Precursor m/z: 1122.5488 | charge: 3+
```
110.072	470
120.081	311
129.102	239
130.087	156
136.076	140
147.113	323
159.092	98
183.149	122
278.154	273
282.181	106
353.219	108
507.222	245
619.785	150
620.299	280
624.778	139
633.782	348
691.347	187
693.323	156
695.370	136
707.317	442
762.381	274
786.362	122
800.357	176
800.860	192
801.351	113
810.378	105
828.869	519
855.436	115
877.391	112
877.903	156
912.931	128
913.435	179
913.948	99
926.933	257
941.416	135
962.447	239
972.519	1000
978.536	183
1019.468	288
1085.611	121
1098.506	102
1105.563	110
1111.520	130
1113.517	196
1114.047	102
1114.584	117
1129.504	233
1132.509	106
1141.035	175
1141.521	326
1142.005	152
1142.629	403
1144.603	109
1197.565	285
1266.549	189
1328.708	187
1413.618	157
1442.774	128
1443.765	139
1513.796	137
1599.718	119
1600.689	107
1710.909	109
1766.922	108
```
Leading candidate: DFRDYLMSTHFWGPVANWGLPIAAINDMK
Match probability: 99%
Molecular formula: C156H225N39O41S2
Intensity explained: 74%
Bond coverage: 20 of 28
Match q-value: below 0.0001
Taxon: Mus musculus
Precursor neutral mass: 3364.625 Da
Order not shown by the fragments: D1-L6, S8-T9, P21-I22, N26-D27
Labelled peaks: 110.072 imm. H, 120.081 imm. F, 129.102 y1-H2O, 130.087 y1-NH3, 136.076 imm. Y, 147.113 y1, 159.092 imm. W, 278.154 y2, 282.181 internal PIA, 353.219 internal PIAA, 507.222 y4, 620.299 y5, 624.778 b10-H2O(2+), 633.782 b10(2+), 691.347 y6, 707.317 b11(2+), 762.381 y7, 800.357 b12(2+), 800.860 b12(2+) isotope, 810.378 b6, 828.869 b13(2+), 877.391 b14(2+), 926.933 b15(2+), 941.416 b7, 962.447 b16(2+), 972.519 y9, 1019.468 b17(2+), 1085.611 y10, 1129.504 b9, 1132.509 b19-NH3(2+), 1141.035 b19(2+), 1142.629 y11, 1197.565 b20(2+), 1266.549 b10, 1328.708 y12, 1413.618 b11, 1442.774 y13, 1513.796 y14, 1599.718 b12, 1766.922 y17

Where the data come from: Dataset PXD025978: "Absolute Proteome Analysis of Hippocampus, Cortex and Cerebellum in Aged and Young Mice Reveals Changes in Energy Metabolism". Species: Mus musculus. The sample: strain: C57BL/10J; extract: SDS lysate, MED FASP LysC and trypsin digest. Digestion enzyme: trypsin. Fragment spectra were generated by HCD and measured on Q Exactive HF.